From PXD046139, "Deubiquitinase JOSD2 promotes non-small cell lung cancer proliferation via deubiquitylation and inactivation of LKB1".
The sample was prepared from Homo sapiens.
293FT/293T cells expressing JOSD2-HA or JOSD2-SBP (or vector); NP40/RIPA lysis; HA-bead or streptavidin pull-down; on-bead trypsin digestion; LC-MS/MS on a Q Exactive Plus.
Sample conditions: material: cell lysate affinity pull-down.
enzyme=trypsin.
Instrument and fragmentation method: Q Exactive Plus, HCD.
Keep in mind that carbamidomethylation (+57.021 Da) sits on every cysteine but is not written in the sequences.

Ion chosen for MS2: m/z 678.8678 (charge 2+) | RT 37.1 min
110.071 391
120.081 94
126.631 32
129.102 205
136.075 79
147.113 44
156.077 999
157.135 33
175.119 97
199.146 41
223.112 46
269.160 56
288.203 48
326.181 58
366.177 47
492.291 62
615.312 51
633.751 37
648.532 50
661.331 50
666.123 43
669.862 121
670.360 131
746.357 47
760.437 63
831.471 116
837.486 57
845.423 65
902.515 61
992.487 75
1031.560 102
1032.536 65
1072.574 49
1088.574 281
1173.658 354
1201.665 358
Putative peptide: RTELFIAAEGIH
Conf.: high
Modifications: none
Theoretical neutral mass: 1355.7197 Da
Mass error: +1.0 ppm
Matched intensity: 71%
Cleavages seen: 6 of 11
Source protein: Large ribosomal subunit protein uL2 (RPL8, P62917)
Position in protein: 72-83
Protein's organism: Homo sapiens
Measured neutral mass: 1355.721 Da
Cleavage: one end was not made by the enzyme
Residues the ladder does not order: R1-I6
Ions assigned:
- 110.071: imm. H
- 120.081: imm. F
- 156.077: y1
- 269.160: y2
- 326.181: y3
- 669.862: precursor-H2O++
- 670.360: precursor-NH3++
- 760.437: b6
- 831.471: b7
- 902.515: b8
- 1031.560: b9
- 1088.574: b10
- 1173.658: a11
- 1201.665: b11